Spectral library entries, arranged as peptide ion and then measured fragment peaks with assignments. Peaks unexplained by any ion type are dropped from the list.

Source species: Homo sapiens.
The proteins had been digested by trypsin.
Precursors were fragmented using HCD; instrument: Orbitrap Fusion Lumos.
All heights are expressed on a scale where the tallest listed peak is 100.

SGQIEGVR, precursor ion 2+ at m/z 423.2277
101.07  100% <imm. Q>
102.06  14% <imm. E>
117.07  28% <a2>
129.10  51% <GV-CO internal>
145.06  52% <b2>
157.10  10% <GV internal>
158.09  9% <y1-NH3>
169.06  8% <EG-H2O internal>
175.12  46% <y1>
186.09  15% <GQ internal>
187.07  3% <EG internal>
225.12  8% <IE-H2O internal>
243.13  3% <IE internal>
245.13  6% <a3>
255.11  3% <b3-H2O>
273.12  38% <b3>
274.19  7% <y2>
314.18  3% <y3-NH3>
331.21  58% <y3>
342.20  17% <y6-H2O^2>
442.24  10% <y4-H2O>
460.25  75% <y4>
573.34  80% <y5>
684.37  12% <y6-NH3>
701.40  11% <y6>
Confidence: very high, 99%

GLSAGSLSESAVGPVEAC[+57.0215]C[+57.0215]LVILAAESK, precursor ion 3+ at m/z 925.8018
102.06  10% <imm. E>
127.09  13% <GP-CO internal>
133.04  51% <imm. C(cam)>
143.12  32% <a2>
155.08  63% <GP internal>
169.13  48% <PV-CO internal>
171.11  18% <b2>
197.13  17% <PV internal>
201.09  12% <EA internal>
216.10  11% <SAG internal>
234.14  75% <y2>
240.13  17% <b3-H2O>
254.15  38% <VGP internal>
258.14  15% <b3>
311.17  14% <b4-H2O>
326.17  36% <PVE internal>
345.18  17% <y3-H2O>
363.19  34% <y3>
383.19  19% <GPVE internal>
416.21  11% <y4-H2O>
434.22  63% <y4>
455.23  14% <b6-H2O>
505.26  92% <y5>
586.32  16% <b7>
618.35  100% <y6>
731.43  79% <y7>
802.38  14% <b9>
830.51  68% <y8>
943.58  35% <y9>
1059.53  14% <b12>
1103.62  34% <y10>
1263.65  54% <y11>
1334.68  39% <y12>
Confidence: very high, 99%

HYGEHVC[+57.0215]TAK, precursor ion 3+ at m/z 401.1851
102.06  6% <imm. E>
110.07  100% <imm. H>
129.10  37% <y1-H2O>
130.09  23% <y1-NH3>
133.04  4% <imm. C(cam)>
136.08  8% <imm. Y>
145.10  2% <TA-CO internal>
147.11  19% <y1>
173.09  2% <TA internal>
200.14  2% <y2-H2O>
201.12  3% <y2-NH3>
218.15  7% <y2>
221.09  1% <YG internal>
234.09  1% <C[+57.0215]T-CO internal>
237.14  1% <HV internal>
244.08  2% <C[+57.0215]T-H2O internal>
260.11  2% <VC[+57.0215] internal>
262.09  2% <C[+57.0215]T internal>
273.14  8% <a2>
301.13  9% <b2>
312.63  8% <b5^2>
315.11  3% <C[+57.0215]TA-H2O internal>
319.20  4% <y3>
324.13  3% <GEH internal>
333.12  2% <C[+57.0215]TA internal>
340.14  2% <b3-H2O>
350.14  1% <YGE internal>
358.15  1% <b3>
358.19  2% <y6^2>
362.16  2% <b6^2>
423.20  1% <GEHV internal>
442.18  2% <b7^2>
451.22  1% <y8^2>
459.20  4% <a4>
462.21  1% <y4-NH3>
479.23  10% <y4>
483.70  2% <b8-H2O^2>
487.20  13% <b4>
532.75  1% <y9^2>
578.30  6% <y5>
596.26  3% <a5>
624.25  10% <b5>
723.32  3% <b6>
Confidence: very high, 99%

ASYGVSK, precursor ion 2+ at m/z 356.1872
101.11  2% <imm. K>
129.10  23% <y1-H2O>
130.09  8% <y1-NH3>
131.08  42% <a2>
136.08  100% <imm. Y>
141.07  4% <b2-H2O>
147.11  14% <y1>
157.10  3% <GV internal>
159.08  39% <b2>
187.11  2% <y4-NH3^2>
193.10  1% <YG-CO internal>
216.14  13% <y2-H2O>
217.12  2% <y2-NH3>
221.09  8% <YG internal>
223.11  15% <SY-CO internal>
233.09  1% <SY-H2O internal>
234.15  54% <y2>
244.13  3% <GVS internal>
251.10  5% <SY internal>
308.12  9% <SYG internal>
320.16  3% <YGV internal>
333.21  7% <y3>
372.23  2% <y4-H2O>
390.24  34% <y4>
407.19  3% <SYGV internal>
553.30  22% <y5>
622.33  2% <y6-H2O>
640.33  14% <y6>
Confidence: very high, 99%

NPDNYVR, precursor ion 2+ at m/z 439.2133
112.09  9% <imm. R-NH3>
136.08  42% <imm. Y>
158.09  8% <y1-NH3>
175.12  100% <y1>
184.11  8% <a2>
185.09  11% <PD-CO internal>
195.08  19% <b2-NH3>
212.10  13% <b2>
213.09  13% <PD internal>
257.16  5% <y2-NH3>
274.19  35% <y2>
310.11  7% <b3-NH3>
327.13  3% <b3>
382.19  21% <y6^2>
437.25  20% <y3>
534.27  3% <y4-NH3>
551.30  55% <y4>
666.32  39% <y5>
763.37  9% <y6>
Confidence: very high, 99%